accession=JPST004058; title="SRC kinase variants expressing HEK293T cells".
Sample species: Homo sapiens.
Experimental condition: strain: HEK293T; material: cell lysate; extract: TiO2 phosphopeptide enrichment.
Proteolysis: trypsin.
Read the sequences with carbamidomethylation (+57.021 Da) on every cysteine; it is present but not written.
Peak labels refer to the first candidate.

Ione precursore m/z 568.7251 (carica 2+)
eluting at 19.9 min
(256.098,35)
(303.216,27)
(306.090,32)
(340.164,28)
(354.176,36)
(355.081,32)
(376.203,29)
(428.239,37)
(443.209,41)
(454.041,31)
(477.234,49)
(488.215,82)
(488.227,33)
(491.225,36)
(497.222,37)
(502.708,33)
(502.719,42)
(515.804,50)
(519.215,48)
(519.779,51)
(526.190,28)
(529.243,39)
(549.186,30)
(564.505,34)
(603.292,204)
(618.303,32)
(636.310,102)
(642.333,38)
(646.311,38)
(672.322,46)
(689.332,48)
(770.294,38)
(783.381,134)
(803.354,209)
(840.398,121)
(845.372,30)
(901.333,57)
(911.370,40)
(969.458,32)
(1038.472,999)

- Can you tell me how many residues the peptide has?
  Length: 9 residues.

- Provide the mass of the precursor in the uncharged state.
  1135.436 Da, where the mass equals 2 times (m/z − 1.00728).

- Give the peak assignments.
  303.216 = y2+, 636.310 = y5+, 783.381 = y6+, 840.398 = y7+, 969.458 = y8+, 618.303 = y5-H2O+, 256.098 = b3-H3PO4+

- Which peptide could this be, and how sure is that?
  1. S[Phospho]EGFSMDRK 99%

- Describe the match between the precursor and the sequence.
  The m/z should be 568.7257 in theory, so the error is -1.1 ppm.

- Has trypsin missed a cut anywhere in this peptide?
  Missed after R8; count 1.

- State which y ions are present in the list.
  y2, y5, y6, y7 and y8.